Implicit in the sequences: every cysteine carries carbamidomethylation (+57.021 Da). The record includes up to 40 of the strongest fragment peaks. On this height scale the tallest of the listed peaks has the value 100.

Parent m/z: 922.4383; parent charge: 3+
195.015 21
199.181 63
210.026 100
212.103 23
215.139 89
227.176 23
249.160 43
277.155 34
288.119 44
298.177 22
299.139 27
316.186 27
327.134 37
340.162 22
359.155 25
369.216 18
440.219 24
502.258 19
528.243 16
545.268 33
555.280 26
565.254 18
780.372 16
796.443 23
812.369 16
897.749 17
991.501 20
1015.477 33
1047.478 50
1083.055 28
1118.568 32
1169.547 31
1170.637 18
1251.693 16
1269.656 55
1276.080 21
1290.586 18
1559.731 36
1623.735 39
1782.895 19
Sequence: TITADAVGLDNAPGHYTNFLEWM[Oxidation]GR, strong, 90%
Modified residues: oxidation on M23 | Chemical formula: C122H181N33O39S | Monoisotopic mass: 2764.2915 Da | Error: +0.6 ppm | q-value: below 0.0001 | Protein match: Ribosomal protein S9 (LtaPh_2314400, A0A640KID9) | Observed mass: 2764.293 Da
Fragment ions: 565.254 = y(4); 1169.547 = y(9); 1623.735 = y(13); 812.369 = y(13)(2+); 1047.478 = y(18)(2+); 1276.080 = y(23)(2+); 215.139 = b(2); 316.186 = b(3); 502.258 = b(5); 1559.731 = y(13)-CH4SO; 780.372 = y(13)-CH4SO(2+); 1015.477 = y(18)-CH4SO(2+); 298.177 = b(3)-H2O; 369.216 = b(4)-H2O; 555.280 = b(6)-H2O; 288.119 = int(TAD); 340.162 = int(NAPG); 359.155 = int(TADA)

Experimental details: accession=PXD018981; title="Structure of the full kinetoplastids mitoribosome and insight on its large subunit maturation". The study covers Leishmania tarentolae and Trypanosoma cruzi cruzi. Protein digestion was performed with trypsin. Note that the data were acquired on Q Exactive with HCD fragmentation.